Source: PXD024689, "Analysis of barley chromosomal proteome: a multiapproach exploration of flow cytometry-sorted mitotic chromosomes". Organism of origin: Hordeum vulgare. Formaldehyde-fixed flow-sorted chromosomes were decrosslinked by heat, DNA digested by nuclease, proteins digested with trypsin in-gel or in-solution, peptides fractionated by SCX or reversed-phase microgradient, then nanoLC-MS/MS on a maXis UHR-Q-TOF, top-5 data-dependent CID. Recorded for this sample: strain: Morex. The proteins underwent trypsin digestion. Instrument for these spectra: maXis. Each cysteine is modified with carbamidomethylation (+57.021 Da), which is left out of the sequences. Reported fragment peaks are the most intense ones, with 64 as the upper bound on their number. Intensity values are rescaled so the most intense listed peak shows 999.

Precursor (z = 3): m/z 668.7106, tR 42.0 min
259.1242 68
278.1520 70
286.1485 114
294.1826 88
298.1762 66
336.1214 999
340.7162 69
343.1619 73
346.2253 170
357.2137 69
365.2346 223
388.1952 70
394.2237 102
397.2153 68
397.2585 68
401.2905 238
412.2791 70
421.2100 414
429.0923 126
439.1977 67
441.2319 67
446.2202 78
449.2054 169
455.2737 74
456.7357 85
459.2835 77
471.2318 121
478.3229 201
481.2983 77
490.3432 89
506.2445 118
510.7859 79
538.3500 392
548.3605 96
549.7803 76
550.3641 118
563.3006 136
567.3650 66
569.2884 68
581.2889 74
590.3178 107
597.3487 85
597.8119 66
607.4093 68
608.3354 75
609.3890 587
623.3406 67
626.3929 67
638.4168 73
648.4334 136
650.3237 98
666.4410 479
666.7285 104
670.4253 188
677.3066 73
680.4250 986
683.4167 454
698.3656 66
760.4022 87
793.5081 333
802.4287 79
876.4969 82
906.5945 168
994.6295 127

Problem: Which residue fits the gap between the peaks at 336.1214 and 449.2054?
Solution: Difference 113.0840, in line with leucine or isoleucine (L/I) (residue mass 113.0841).

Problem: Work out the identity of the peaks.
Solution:
401.2905  y3
538.3500  y4
609.3890  y5
680.4250  y6
340.7162  y6^2
793.5081  y7
397.2585  y7^2
906.5945  y8
336.1214  b3
449.2054  b4
698.3656  b13^2
802.4287  b15^2
421.2100  a4
563.3006  internal PKEHA

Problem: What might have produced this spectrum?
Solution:
- YGDLPKEHASLLAAHLLR | 0.99

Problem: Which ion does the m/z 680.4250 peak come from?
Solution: m/z 680.4250, ion y6, the last 6 residues (AAHLLR), charge 1+.

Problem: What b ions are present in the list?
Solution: b3, b4, b13 and b15.

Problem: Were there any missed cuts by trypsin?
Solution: The sequence shows 1: after K6.